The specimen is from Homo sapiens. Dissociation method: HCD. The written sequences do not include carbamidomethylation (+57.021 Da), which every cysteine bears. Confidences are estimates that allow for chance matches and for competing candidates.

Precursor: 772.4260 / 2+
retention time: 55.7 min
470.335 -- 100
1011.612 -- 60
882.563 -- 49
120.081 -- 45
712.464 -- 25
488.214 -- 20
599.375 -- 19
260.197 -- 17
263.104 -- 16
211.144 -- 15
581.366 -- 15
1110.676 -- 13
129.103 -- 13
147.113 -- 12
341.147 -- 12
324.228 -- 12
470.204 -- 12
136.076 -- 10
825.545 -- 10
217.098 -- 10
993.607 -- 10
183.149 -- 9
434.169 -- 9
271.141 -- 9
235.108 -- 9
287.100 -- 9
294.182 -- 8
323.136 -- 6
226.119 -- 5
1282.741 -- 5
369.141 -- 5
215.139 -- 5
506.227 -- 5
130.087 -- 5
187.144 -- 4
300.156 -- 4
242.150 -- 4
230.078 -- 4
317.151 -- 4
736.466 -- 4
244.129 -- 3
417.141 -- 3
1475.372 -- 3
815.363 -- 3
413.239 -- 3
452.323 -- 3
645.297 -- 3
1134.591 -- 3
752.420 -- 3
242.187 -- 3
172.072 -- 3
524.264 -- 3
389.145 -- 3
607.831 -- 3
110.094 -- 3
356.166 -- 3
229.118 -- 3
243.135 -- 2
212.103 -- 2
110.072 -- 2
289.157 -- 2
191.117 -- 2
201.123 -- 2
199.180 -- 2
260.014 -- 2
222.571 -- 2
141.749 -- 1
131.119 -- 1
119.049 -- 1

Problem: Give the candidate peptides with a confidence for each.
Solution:
1) FDNGVEGLIEPLLK, probability 99%

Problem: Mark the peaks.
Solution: y1 (147.113), y2 (260.197), y4 (470.335), y5 (599.375), y6 (712.464), y7 (825.545), y8 (882.563), y9 (1011.612), y10 (1110.676), b2 (263.104), b4 (434.169), y1-H2O (129.103), y1-NH3 (130.087), y2-H2O (242.187), y4-H2O (452.323), y5-H2O (581.366), y9-H2O (993.607), b4-NH3 (417.141), b8-NH3 (815.363), a2 (235.108), internal-NG (172.072), internal-PL-CO (183.149), internal-VE-CO (201.123), internal-PL (211.144), internal-IE-CO (215.139), internal-VE (229.118), internal-DN (230.078), internal-IE (243.135), internal-NGV (271.141), internal-DNG (287.100), internal-EGL (300.156), internal-PLL (324.228), internal-EGLI (413.239), imm. F (120.081)

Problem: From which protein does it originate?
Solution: 5'-nucleotidase (NT5E, P21589), residues 120 to 133.

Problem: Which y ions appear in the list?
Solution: y1, y2, y4, y5, y6, y7, y8, y9 and y10.

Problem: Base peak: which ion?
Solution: m/z 470.335 is y4: the last 4 residues (PLLK), charge 1+.

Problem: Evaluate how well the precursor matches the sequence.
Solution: Calculated m/z 772.4220 implies an error of +5.2 ppm.